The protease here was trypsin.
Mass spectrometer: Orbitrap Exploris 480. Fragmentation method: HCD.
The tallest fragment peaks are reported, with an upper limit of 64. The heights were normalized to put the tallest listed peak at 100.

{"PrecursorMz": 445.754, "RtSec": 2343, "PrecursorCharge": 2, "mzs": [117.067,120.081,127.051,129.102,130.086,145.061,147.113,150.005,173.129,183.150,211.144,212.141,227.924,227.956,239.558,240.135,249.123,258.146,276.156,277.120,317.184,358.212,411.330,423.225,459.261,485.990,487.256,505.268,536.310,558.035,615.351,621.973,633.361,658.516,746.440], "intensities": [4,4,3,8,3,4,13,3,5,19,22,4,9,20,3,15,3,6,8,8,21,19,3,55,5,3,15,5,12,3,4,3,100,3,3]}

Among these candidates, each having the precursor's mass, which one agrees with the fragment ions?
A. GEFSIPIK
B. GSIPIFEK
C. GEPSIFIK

Best fit: B
Counting the matched b and y ions gives 1 for A, 10 for B and 1 for C.

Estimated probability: 99%
Fragment assignments: 117.067 a_2, 120.081 F immonium, 127.051 b_2-H2O, 129.102 y_1-H2O, 130.086 y_1-NH3, 145.061 b_2, 147.113 y_1, 183.150 int(IP-CO), 211.144 int(IP), 240.135 b_3-H2O, 249.123 int(FE-CO), 258.146 b_3, 276.156 y_2, 277.120 int(FE), 317.184 y_5^2+, 358.212 int(PIF), 423.225 y_3, 487.256 int(PIFE), 536.310 y_4, 615.351 b_6, 633.361 y_5, 746.440 y_6